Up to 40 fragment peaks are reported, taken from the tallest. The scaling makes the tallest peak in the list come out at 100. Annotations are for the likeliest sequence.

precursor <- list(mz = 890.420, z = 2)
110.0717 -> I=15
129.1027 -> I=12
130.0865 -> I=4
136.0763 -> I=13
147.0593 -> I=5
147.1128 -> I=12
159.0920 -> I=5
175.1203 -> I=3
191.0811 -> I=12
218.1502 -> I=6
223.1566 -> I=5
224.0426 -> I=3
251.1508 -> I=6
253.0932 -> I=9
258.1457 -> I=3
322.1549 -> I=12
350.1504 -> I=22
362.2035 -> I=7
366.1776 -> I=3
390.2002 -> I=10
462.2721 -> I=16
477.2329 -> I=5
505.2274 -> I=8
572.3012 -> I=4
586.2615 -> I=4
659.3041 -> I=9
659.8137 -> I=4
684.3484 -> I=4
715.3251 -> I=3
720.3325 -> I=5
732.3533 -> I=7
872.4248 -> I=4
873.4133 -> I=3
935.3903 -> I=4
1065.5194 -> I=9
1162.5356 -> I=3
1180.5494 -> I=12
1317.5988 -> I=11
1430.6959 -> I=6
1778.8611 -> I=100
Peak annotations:
  110.0717 imm H
  129.1027 y1-H2O
  130.0865 y1-NH3
  136.0763 imm Y
  147.1128 y1
  159.0920 imm W
  223.1566 internal LH-CO
  251.1508 internal LH
  253.0932 internal HN[Deamidated]
  258.1457 y2-H2O
  322.1549 a2
  350.1504 b2
  366.1776 internal LHN[Deamidated]
  390.2002 y3
  505.2274 y4
  659.3041 y11++
  715.3251 b5
  732.3533 y6
  935.3903 b7
  1065.5194 y9
  1162.5356 b9
  1180.5494 y10
  1317.5988 y11
  1430.6959 y12
ID: YWLHN[Deamidated]GYINIDNEK, probability 99%
PTMs: deamidation on N5
Monoisotopic mass: 1778.8264 Da
Bond coverage: 10 of 13
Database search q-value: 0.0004
Taxon: Bacillus subtilis
Observed mass: 1778.825 Da
Stretches of unproven order: Y1-W2, G6-Y7, N12-E13

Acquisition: Organism(s): Bacillus subtilis subsp. subtilis str. 168. The study maps protein–protein interactions in Bacillus subtilis by combining in-cell crosslinking MS, co-fractionation MS and AlphaFold-Multimer structure prediction. In this co-fractionation dataset, lysates of cells crosslinked in vivo with DSSO and of untreated cells (three replicates each) were separated by size exclusion chromatography and fractions analysed by label-free LC-MS/MS to compare co-elution profiles. Sample details: strain: 168. Enzymatic digestion was performed using trypsin. Acquired on Q Exactive.